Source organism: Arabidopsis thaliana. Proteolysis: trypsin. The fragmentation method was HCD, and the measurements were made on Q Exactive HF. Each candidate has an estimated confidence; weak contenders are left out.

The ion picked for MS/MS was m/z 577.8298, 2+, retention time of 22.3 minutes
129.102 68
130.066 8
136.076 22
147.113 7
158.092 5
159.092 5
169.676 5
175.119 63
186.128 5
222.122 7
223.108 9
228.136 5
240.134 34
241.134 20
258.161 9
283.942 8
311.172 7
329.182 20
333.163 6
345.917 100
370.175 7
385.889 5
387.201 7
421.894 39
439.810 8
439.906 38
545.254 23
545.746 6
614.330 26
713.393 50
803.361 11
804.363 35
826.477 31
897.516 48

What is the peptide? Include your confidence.
EKAIVVQPDR [secure, 99%]

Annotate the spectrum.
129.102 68 n/a
130.066 8 n/a
136.076 22 n/a
147.113 7 n/a
158.092 5 y1-17
159.092 5 n/a
169.676 5 n/a
175.119 63 y1
186.128 5 n/a
222.122 7 n/a
223.108 9 n/a
228.136 5 n/a
240.134 34 b2-18
241.134 20 n/a
258.161 9 n/a
283.942 8 n/a
311.172 7 b3-18
329.182 20 b3
333.163 6 n/a
345.917 100 n/a
370.175 7 y3-17
385.889 5 n/a
387.201 7 y3
421.894 39 n/a
439.810 8 n/a
439.906 38 n/a
545.254 23 n/a
545.746 6 n/a
614.330 26 y5
713.393 50 y6
803.361 11 n/a
804.363 35 n/a
826.477 31 y7
897.516 48 y8

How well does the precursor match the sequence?
The computed m/z is 577.8300; the error is therefore -0.4 ppm.

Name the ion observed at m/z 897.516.
The peak at m/z 897.516 is the ion y8, which here means the last 8 residues (AIVVQPDR), charge 1+.

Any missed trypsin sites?
1 left uncut: after K2.